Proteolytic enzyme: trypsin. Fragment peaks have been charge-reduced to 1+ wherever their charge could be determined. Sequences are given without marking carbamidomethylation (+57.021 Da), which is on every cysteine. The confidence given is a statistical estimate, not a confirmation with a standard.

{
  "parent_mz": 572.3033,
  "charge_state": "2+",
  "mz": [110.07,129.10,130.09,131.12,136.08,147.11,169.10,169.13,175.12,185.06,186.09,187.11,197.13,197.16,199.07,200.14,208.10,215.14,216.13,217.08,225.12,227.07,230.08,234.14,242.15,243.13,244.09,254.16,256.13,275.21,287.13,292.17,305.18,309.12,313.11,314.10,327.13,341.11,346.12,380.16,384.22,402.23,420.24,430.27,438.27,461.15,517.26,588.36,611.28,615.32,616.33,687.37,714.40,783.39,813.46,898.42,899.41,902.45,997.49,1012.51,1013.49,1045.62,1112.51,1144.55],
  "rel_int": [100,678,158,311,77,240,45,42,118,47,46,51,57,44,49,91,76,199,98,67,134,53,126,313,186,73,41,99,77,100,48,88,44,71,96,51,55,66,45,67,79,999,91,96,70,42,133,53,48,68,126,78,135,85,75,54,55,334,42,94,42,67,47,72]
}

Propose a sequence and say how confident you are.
{"IQGGTAVDPASK": 0.99}

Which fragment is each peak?
m/z 129.10: y1-H2O+
m/z 130.09: y1-NH3+
m/z 147.11: y1+
m/z 169.10: PA internal
m/z 186.09: QG internal
m/z 216.13: y2-H2O+
m/z 225.12: b2-NH3+
m/z 234.14: y2+
m/z 242.15: b2+
m/z 256.13: PAS internal
m/z 287.13: GGTA internal
m/z 305.18: y3+
m/z 384.22: y4-H2O+
m/z 402.23: y4+
m/z 517.26: y5+
m/z 616.33: y6+
m/z 687.37: y7+
m/z 902.45: y10+
m/z 997.49: b11+
m/z 1012.51: y11-H2O+
m/z 1013.49: y11-NH3+

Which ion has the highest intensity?
You are looking at y4+ at m/z 402.23, which corresponds to the last 4 residues (PASK), charge 1+.

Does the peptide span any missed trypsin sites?
Zero missed sites.

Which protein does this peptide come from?
Poly [ADP-ribose] polymerase (LOC118261863, A0A9R0CTH1, Spodoptera frugiperda), residues 515 to 526 (shared; other genes: 1).